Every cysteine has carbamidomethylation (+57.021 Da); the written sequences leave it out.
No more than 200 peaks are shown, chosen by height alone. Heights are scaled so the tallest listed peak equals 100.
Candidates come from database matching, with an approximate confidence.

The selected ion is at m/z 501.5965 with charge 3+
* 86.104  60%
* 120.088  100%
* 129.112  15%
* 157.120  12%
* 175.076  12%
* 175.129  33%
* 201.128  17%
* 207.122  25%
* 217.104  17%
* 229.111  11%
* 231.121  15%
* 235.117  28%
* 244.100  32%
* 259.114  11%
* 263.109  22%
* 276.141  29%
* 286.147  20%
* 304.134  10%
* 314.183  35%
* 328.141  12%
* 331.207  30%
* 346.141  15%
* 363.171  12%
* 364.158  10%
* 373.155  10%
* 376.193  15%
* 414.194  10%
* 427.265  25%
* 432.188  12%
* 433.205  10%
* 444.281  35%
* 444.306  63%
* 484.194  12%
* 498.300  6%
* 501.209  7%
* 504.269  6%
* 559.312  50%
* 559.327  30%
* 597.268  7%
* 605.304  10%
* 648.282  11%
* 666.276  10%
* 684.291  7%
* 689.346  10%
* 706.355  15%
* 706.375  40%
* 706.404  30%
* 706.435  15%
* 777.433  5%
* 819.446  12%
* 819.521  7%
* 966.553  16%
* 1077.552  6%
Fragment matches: 331.207 y_3; 444.281 y_4; 559.327 y_5; 706.375 y_6; 819.446 y_7; 966.553 y_8; 175.076 b_2; 684.291 b_6; 314.183 y_3-NH3; 427.265 y_4-NH3; 689.346 y_6-NH3; 1077.552 y_9-NH3; 244.100 b_3-H2O; 666.276 b_6-H2O; 433.205 internal-FDLG; 129.112 imm(R)
Peptide call: SSSFQFLFDLGVR
Confidence: confident
Modifications: none
Theoretical neutral mass: 1501.7565 Da
Precursor mass error: +7.4 ppm
Share of listed intensity explained: 30%
Order not fixed by the main ion series: S3-Q5, G11-R13

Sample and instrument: Recorded for this sample: organism: Helicobacter pylori. For digestion, trypsin was used.